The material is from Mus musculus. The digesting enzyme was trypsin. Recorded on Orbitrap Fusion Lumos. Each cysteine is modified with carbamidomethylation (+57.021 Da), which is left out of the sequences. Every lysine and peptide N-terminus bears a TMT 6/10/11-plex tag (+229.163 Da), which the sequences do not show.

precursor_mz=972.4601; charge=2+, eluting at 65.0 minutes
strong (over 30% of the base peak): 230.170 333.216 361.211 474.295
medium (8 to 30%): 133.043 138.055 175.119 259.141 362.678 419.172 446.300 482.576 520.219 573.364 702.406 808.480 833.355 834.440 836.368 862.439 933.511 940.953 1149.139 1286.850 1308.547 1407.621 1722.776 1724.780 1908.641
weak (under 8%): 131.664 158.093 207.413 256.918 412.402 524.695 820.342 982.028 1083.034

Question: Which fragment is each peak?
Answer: 175.12: y1, 836.37: y7, 361.21: b1, 474.30: b2, 573.36: b3, 702.41: b4, 862.44: b5, 158.09: y1-17, 259.14: y2-17, 419.17: y3-17, 520.22: y4-17, 333.22: a1, 446.30: a2, 834.44: a5, 133.04: imm C(cam), 230.17: tag ion

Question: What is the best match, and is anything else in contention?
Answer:
* MIVECVM(+15.99)NNATCTR (0.99)

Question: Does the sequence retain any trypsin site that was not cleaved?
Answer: None were missed.

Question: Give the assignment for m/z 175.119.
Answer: For m/z 175.119, the assignment is y1: the last residue (R), charge 1+.

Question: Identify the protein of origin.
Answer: Fatty acid-binding protein 5 (Fabp5, Q05816), residues 116 to 129.

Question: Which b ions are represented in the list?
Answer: b1, b2, b3, b4 and b5.